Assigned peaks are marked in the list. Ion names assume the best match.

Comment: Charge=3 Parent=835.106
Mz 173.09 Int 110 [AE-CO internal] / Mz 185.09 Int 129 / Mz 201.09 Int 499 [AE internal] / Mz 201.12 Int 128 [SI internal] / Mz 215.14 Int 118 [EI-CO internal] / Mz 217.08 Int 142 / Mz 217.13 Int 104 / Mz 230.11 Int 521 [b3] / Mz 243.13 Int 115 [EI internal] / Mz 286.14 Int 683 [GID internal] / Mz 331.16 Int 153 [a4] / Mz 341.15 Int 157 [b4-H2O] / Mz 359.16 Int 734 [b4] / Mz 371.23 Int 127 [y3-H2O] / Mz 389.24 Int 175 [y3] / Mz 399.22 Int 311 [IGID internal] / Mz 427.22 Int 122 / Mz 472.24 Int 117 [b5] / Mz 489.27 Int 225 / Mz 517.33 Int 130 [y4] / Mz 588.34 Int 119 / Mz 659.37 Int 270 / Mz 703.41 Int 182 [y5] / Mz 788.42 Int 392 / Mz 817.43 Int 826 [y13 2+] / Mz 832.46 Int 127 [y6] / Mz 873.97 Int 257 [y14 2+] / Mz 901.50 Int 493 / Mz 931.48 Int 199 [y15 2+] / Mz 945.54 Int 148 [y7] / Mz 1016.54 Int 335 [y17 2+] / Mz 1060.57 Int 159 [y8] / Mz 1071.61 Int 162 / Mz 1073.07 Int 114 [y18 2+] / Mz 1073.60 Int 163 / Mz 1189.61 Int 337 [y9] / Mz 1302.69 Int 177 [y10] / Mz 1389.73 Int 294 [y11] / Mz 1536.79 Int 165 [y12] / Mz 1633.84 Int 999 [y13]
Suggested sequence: SAAEIGIDLPFSIEDLEWKLEK, 99%
PTMs: none | Chemical formula: C115H179N25O37 | Monoisotopic mass: 2502.2894 Da | Matched intensity: 78% | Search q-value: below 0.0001 | Protein: D-alanine aminotransferase (BATR1942_02460, A0ABN3Z7J8) | Precursor neutral mass: 2502.296 Da | Residues the ladder does not order: S1-A3, G6-I7, L20-K22

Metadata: Taxonomy: Bacillus atrophaeus ATCC 9372. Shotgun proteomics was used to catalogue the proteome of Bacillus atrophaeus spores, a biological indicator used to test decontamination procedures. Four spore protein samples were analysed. The sample: strain: ATCC 9372; material: spores; extract: SDS-PAGE single band, trypsin digest. The enzyme used for digestion was trypsin. Analysis was carried out on Q Exactive HF.